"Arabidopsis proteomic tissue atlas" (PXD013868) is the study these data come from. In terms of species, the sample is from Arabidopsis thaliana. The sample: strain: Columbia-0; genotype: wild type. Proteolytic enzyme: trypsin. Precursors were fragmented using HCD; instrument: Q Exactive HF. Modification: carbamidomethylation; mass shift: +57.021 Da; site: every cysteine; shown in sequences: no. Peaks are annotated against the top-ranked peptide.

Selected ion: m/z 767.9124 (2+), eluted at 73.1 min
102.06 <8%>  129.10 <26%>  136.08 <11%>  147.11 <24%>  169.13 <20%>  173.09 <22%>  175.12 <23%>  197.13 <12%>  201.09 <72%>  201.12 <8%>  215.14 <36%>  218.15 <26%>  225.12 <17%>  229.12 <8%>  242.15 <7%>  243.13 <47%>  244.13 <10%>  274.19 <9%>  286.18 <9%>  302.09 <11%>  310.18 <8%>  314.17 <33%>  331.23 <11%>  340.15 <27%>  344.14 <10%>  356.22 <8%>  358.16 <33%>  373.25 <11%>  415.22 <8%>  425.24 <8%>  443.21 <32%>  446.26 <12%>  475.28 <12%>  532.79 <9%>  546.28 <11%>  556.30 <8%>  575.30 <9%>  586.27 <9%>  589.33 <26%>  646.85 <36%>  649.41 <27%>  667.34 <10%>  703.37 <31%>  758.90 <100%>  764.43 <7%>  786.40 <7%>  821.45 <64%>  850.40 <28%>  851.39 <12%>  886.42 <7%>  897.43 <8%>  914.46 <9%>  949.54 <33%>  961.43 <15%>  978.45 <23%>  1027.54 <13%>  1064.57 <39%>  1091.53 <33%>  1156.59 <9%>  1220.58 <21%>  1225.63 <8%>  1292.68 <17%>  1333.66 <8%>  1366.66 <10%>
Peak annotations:
prec-H2O++ 758.90
y7 821.45
b2 243.13
y9 1064.57
a2 215.14
y11++ 646.85
y8 949.54
b3 358.16
b3-H2O 340.15
y5 649.41
y10++ 589.33
y1 175.12
b2-H2O 225.12
y11 1292.68
y8++ 475.28
y3 373.25
imm(Y) 136.08
int(DK) 244.13
int(DLD) 344.14
y9++ 532.79
b5 586.27
y2 274.19
a1 102.06
int(LD-CO) 201.12
int(LD) 229.12
y6 764.43
b8 886.42
Best hit: ELDLDKGDYIVVR (prob. 99%)
Modifications: none
Explained intensity: 51%
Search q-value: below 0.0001
From protein: SH3 domain-containing protein 3 (SH3P3, Q8L7W0)
Location: 299-311
Taxon: Arabidopsis thaliana
Likely also present: AEIELQM[+15.9949]QEDIAK, 2+, precursor 767.38. Ions: y1 147.11, b2 201.09, y2 218.15, b3 314.17, y3 331.23, b4 443.21, y4 446.26, b5 556.30, y5 575.30, y7 850.40, y8 978.45, y9 1091.53, y10 1220.58, y11 1333.66